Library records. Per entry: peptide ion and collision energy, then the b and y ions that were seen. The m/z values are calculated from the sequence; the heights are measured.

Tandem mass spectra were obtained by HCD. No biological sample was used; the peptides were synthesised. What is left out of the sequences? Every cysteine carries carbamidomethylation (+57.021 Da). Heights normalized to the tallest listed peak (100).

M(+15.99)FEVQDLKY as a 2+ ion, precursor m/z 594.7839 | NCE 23
1) 182.081 47 "y1"
2) 295.111 67 "b2"
3) 310.176 60 "y2"
4) 423.260 43 "y3"
5) 424.154 57 "b3"
6) 504.247 27 "b8++"
7) 523.222 33 "b4"
8) 538.287 33 "y4"
9) 651.281 13 "b5"
10) 666.346 60 "y5"
11) 765.414 67 "y6"
12) 879.392 57 "b7"
13) 894.457 100 "y7"
14) 1007.487 17 "b8"
15) 1041.525 20 "y8"

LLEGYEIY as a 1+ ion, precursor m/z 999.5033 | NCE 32
1) 182.081 26 "y1"
2) 227.175 100 "b2"
3) 295.165 27 "y2"
4) 356.218 44 "b3"
5) 413.239 28 "b4"
6) 424.208 4 "y3"
7) 576.303 45 "b5"
8) 705.345 66 "b6"
9) 818.429 9 "b7"

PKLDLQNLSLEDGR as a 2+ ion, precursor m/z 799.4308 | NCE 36
1) 175.119 56 "y1"
2) 226.155 67 "b2"
3) 232.140 100 "y2"
4) 339.239 33 "b3"
5) 347.167 13 "y3"
6) 454.266 39 "b4"
7) 476.210 10 "y4"
8) 676.326 41 "y6"
9) 789.410 12 "y7"
10) 903.453 59 "y8"
11) 1031.512 48 "y9"
12) 1144.596 45 "y10"
13) 1259.623 59 "y11"
14) 1372.707 56 "y12"

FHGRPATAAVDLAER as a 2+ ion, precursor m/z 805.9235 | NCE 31
1) 175.119 50 "y1"
2) 285.135 29 "b2"
3) 375.199 8 "y3"
4) 488.283 100 "y4"
5) 498.257 33 "b4"
6) 562.286 30 "b11++"
7) 618.828 5 "b12++"
8) 654.346 7 "b13++"
9) 663.860 13 "y13++"
10) 732.389 7 "y14++"
11) 844.452 7 "y8"
12) 1113.590 48 "y11"
13) 1123.564 80 "b11"
14) 1307.686 7 "b13"
15) 1436.728 19 "b14"

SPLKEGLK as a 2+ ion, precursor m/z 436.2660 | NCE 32
1) 147.113 29 "y1"
2) 185.092 26 "b2"
3) 260.197 3 "y2"
4) 298.176 6 "b3"
5) 317.218 15 "y3"
6) 344.224 6 "y6++"
7) 392.750 100 "y7++"
8) 426.271 2 "b4"
9) 446.261 24 "y4"
10) 555.314 3 "b5"
11) 574.356 46 "y5"
12) 612.335 5 "b6"
13) 687.440 56 "y6"
14) 725.419 7 "b7"
15) 784.493 9 "y7"

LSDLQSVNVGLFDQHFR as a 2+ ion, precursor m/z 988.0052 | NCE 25
1) 175.119 12 "y1"
2) 316.150 24 "b3"
3) 322.187 11 "y2"
4) 429.234 14 "b4"
5) 459.246 13 "y3"
6) 557.293 20 "b5"
7) 587.305 26 "y4"
8) 644.325 10 "b6"
9) 702.332 13 "y5"
10) 709.862 6 "y12++"
11) 743.393 15 "b7"
12) 773.892 14 "y13++"
13) 830.434 26 "y14++"
14) 849.400 27 "y6"
15) 857.436 8 "b8"
16) 887.947 9 "y15++"
17) 956.505 24 "b9"
18) 962.484 12 "y7"
19) 1013.526 3 "b10"
20) 1019.506 100 "y8"
21) 1118.574 23 "y9"
22) 1126.610 4 "b11"
23) 1232.617 86 "y10"
24) 1331.686 24 "y11"
25) 1388.706 5 "b13"
26) 1418.718 57 "y12"
27) 1546.776 11 "y13"
28) 1653.823 5 "b15"
29) 1800.891 3 "b16"

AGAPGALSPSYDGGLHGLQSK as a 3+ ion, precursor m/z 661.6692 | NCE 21
1) 200.103 33 "b3"
2) 297.156 11 "b4"
3) 425.214 33 "b6"
4) 448.751 11 "y9++"
5) 538.298 33 "b7"
6) 625.330 11 "b8"
7) 679.839 78 "y13++"
8) 723.355 100 "y14++"
9) 779.897 67 "y15++"
10) 815.415 22 "y16++"
11) 843.926 44 "y17++"
12) 892.452 100 "y18++"

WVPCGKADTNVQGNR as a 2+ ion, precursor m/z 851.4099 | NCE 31
1) 286.155 3 "b2"
2) 346.183 1 "y3"
3) 474.242 2 "y4"
4) 580.294 2 "y11++"
5) 660.310 5 "y12++"
6) 687.353 1 "y6"
7) 708.836 100 "y13++"
8) 758.370 3 "y14++"
9) 788.401 5 "y7"
10) 903.428 3 "y8"
11) 974.465 6 "y9"
12) 1159.581 4 "y11"
13) 1319.612 1 "y12"
14) 1416.665 8 "y13"

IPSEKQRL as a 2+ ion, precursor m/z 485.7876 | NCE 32
1) 211.144 4 "b2"
2) 380.719 9 "y6++"
3) 416.262 4 "y3"
4) 420.240 7 "b7++"
5) 429.246 100 "y7++"
6) 544.357 8 "y4"
7) 673.399 11 "y5"
8) 760.431 33 "y6"
9) 857.484 22 "y7"

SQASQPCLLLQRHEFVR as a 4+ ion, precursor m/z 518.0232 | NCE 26
1) 175.119 1 "y1"
2) 216.098 37 "b2"
3) 287.135 9 "b3"
4) 374.167 2 "b4"
5) 399.900 3 "y9+++"
6) 421.256 2 "y3"
7) 437.595 1 "y10+++"
8) 486.262 5 "y7++"
9) 523.289 46 "y12+++"
10) 542.804 17 "y8++"
11) 550.298 1 "y4"
12) 565.975 2 "y13+++"
13) 594.986 6 "y14+++"
14) 599.346 26 "y9++"
15) 618.665 22 "y15+++"
16) 655.888 23 "y10++"
17) 735.904 8 "y11++"
18) 759.309 1 "b7"
19) 784.430 100 "y12++"
20) 848.459 4 "y13++"
21) 891.975 1 "y14++"

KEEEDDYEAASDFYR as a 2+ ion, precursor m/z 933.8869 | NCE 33
1) 175.119 68 "y1"
2) 258.145 23 "b2"
3) 338.182 10 "y2"
4) 387.187 17 "b3"
5) 485.251 100 "y3"
6) 516.230 7 "b4"
7) 600.278 12 "y4"
8) 631.257 26 "b5"
9) 687.310 35 "y5"
10) 746.284 23 "b6"
11) 758.347 42 "y6"
12) 829.384 85 "y7"
13) 909.347 7 "b7"
14) 958.427 48 "y8"
15) 1121.490 62 "y9"
16) 1236.517 37 "y10"
17) 1351.544 30 "y11"

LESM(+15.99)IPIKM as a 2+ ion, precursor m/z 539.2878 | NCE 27
1) 150.058 6 "y1"
2) 243.134 45 "b2"
3) 278.153 26 "y2"
4) 330.166 4 "b3"
5) 391.237 3 "y3"
6) 418.224 6 "y7++"
7) 464.762 1 "b8++"
8) 477.201 14 "b4"
9) 482.746 1 "y8++"
10) 488.290 53 "y4"
11) 590.285 18 "b5"
12) 601.374 9 "y5"
13) 687.338 6 "b6"
14) 748.410 6 "y6"
15) 835.442 100 "y7"
16) 928.517 1 "b8"
17) 964.484 29 "y8"

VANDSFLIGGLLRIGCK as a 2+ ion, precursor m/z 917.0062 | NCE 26
1) 717.419 40 "y13++"
2) 831.953 20 "y15++"
3) 973.561 100 "y9"
4) 1086.645 40 "y10"